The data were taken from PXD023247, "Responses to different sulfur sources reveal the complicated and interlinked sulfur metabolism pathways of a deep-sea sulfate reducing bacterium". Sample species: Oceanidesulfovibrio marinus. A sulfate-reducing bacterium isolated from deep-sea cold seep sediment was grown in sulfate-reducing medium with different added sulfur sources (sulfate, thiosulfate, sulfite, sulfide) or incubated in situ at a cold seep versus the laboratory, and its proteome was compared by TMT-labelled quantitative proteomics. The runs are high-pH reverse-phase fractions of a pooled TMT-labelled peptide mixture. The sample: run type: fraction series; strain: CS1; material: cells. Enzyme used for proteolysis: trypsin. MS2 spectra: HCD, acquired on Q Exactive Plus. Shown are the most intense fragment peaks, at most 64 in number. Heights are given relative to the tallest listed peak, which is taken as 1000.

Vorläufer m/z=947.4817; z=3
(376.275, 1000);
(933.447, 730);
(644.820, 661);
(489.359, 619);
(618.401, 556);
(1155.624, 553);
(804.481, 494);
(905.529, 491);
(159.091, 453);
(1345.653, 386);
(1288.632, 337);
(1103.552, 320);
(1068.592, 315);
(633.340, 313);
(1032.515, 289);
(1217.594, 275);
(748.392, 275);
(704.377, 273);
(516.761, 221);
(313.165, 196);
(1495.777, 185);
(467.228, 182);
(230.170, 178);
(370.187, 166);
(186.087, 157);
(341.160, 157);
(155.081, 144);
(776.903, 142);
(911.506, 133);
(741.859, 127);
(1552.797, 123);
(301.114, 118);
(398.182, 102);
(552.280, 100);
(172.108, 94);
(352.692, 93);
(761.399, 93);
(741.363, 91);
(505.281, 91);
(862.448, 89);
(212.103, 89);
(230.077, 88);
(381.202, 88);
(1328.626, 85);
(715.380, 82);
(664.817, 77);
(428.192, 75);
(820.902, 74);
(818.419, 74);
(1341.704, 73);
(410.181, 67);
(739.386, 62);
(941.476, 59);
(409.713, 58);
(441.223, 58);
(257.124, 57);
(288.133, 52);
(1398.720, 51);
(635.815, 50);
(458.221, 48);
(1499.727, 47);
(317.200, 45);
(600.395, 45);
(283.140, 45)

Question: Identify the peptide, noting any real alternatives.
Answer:
1) (+229.16)-SSTQAGGDVANAGPGWSYTWEIK(+229.16): near certain

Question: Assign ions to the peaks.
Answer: y(1) = 376.275; y(2) = 489.359; y(3) = 618.401; y(4) = 804.481; y(5) = 905.529; y(6) = 1068.592; y(7) = 1155.624; y(8) = 1341.704; y(9) = 1398.720; y(10) = 1495.777; y(10)²⁺ = 748.392; y(11) = 1552.797; y(11)²⁺ = 776.903; b(1) = 317.200; b(3) = 505.281; b(4) = 633.340; b(5) = 704.377; b(6) = 761.399; b(7) = 818.419; b(8) = 933.447; b(9) = 1032.515; b(10) = 1103.552; b(11) = 1217.594; b(12) = 1288.632; b(13) = 1345.653; b(15) = 1499.727; y(3)-H2O = 600.395; y(10)-H2O²⁺ = 739.386; b(13)-NH3 = 1328.626; precursor-H2O³⁺ = 941.476; internal GP = 155.081; internal AN = 186.087; internal GPG = 212.103; internal GGD = 230.077; internal QAG = 257.124; internal AGPG = 283.140; internal TW = 288.133; internal AGGD = 301.114; internal PGW = 341.160; internal GPGW = 398.182; internal PGWS = 428.192; imm W = 159.091; cleaved tag = 230.170

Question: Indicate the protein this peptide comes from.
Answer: YicC family protein (DQK91_20620, A0A6P1ZB56), residues 7 to 29; it is shared, with other genes numbering 1.

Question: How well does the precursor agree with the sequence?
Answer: Using the theoretical m/z of 947.4800, one obtains an error of +1.8 ppm.

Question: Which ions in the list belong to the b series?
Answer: b1, b3, b4, b5, b6, b7, b8, b9, b10, b11, b12, b13 and b15.

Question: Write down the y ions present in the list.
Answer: y1, y2, y3, y4, y5, y6, y7, y8, y9, y10 and y11.